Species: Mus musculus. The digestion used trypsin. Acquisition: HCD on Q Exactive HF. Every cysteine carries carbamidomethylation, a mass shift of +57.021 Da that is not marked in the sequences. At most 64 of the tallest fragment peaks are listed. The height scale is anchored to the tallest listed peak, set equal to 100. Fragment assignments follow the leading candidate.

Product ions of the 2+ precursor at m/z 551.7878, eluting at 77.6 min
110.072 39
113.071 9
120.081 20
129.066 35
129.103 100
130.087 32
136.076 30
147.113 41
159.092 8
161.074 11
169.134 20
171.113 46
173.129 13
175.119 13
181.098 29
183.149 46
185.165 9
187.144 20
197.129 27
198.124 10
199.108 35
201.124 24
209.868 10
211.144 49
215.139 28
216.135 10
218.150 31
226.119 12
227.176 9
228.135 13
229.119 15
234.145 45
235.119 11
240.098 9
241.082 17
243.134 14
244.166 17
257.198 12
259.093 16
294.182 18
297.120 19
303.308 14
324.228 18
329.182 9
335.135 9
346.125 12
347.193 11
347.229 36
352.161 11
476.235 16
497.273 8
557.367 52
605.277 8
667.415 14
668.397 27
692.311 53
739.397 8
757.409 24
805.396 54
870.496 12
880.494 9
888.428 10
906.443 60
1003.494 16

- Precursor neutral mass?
  With 1.00728 as the proton mass, (m/z − 1.00728) × 2 = 1101.561 Da.

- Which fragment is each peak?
  147.11 = y1+ | 218.15 = y2+ | 347.19 = y3+ | 476.24 = y4+ | 605.28 = y5+ | 692.31 = y6+ | 805.40 = y7+ | 906.44 = y8+ | 1003.49 = y9+ | 197.13 = b2+ | 129.10 = y1-H2O+ | 130.09 = y1-NH3+ | 201.12 = y2-NH3+ | 329.18 = y3-H2O+ | 888.43 = y8-H2O+ | 169.13 = a2+ | 346.13 = internal SEE

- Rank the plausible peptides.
  * VPTLSEEEAK	0.99